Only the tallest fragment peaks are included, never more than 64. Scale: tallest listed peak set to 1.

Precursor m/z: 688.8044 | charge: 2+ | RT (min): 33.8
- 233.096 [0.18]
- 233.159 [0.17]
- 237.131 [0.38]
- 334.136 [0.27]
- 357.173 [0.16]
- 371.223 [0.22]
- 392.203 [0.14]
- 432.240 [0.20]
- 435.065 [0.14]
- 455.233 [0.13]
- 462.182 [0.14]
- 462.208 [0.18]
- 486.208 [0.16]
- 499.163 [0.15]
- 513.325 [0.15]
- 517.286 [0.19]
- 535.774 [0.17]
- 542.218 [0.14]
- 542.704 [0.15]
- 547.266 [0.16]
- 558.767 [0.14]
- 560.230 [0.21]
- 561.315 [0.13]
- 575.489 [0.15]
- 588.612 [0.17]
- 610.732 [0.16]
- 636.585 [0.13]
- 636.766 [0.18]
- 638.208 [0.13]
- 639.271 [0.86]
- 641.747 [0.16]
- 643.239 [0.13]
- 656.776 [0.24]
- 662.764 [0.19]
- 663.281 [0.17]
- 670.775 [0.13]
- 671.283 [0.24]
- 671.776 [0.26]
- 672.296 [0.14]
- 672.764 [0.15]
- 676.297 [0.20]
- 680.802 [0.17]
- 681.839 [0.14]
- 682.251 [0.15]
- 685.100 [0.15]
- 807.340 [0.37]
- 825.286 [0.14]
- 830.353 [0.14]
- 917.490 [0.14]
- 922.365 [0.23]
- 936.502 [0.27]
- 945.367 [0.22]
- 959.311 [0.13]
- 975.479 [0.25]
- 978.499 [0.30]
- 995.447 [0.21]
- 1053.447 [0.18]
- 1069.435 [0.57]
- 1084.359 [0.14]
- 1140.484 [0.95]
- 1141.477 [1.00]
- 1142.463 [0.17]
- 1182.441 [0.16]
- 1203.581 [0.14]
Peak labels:
m/z 432.240: y4+
m/z 547.266: y5+
m/z 676.297: y6+
m/z 807.340: y7+
m/z 922.365: y8+
m/z 1069.435: y9+
m/z 1140.484: y10+
m/z 639.271: y11++
m/z 237.131: b2+
m/z 455.233: b4+
m/z 830.353: b7+
m/z 945.367: b8+
m/z 334.136: internal AFD
ID: VHAFDMEDLGDK
Confidence: firm
PTMs: none | Formula: C59H89N15O21S | Monoisotopic mass: 1375.6078 Da | Explained intensity: 33% | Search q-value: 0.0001 | Neutral mass: 1375.594 Da | Specificity: one end was not made by the enzyme | Order not shown by the fragments: L9-K12

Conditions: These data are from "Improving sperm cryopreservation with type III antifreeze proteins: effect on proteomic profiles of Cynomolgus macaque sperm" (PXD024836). Enzyme used for proteolysis: trypsin. Instrument for these spectra: timsTOF Pro.